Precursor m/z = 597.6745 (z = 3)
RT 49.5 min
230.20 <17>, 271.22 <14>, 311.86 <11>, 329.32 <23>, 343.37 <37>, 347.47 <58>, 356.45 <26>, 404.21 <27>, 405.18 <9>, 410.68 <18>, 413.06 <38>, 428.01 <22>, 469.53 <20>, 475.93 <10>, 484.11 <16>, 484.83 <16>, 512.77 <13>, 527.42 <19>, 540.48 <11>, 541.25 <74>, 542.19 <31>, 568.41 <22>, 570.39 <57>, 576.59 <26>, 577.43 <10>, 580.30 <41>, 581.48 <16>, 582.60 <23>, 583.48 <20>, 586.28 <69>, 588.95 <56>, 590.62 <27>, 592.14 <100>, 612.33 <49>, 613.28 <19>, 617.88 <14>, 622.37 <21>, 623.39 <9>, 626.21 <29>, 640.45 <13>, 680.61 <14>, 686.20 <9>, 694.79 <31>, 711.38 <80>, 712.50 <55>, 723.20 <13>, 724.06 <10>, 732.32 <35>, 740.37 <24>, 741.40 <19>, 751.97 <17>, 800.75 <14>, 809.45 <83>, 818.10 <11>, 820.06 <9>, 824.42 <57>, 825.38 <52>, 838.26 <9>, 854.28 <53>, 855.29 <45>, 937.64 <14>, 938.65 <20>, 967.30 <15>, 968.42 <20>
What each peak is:
271.22 y4(2+)
329.32 b1
404.21 y3
405.18 y3 iso1
428.01 y7(2+)
469.53 b7(2+)
484.11 y8(2+)
541.25 y4
542.19 y4 iso1
576.59 y10(2+)
590.62 b9(2+)
612.33 y5
613.28 y5 iso1
622.37 b4-18
623.39 b4-18 iso1
640.45 b4
694.79 b11(2+)
711.38 b5
732.32 y13(2+)
740.37 y6
809.45 b13(2+)
824.42 b6
854.28 y7
937.64 b7
967.30 y8
Hits:
- [+229.1629]-VPLTALLNQAHNDR | 0.99
Modifications: a TMT 6/10/11-plex tag on the N-terminus | Calculated mass: 1790.0002 Da | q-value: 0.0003 | Residues the ladder does not order: P2-T4, N12-D13

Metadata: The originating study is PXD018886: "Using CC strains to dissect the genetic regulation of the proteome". The sample analysed here came from Mus musculus. Enzyme used for proteolysis: trypsin. MS instrument: Orbitrap Fusion Lumos | fragmentation: CID. Fragment masses are of low resolution, good to about 0.5 m/z.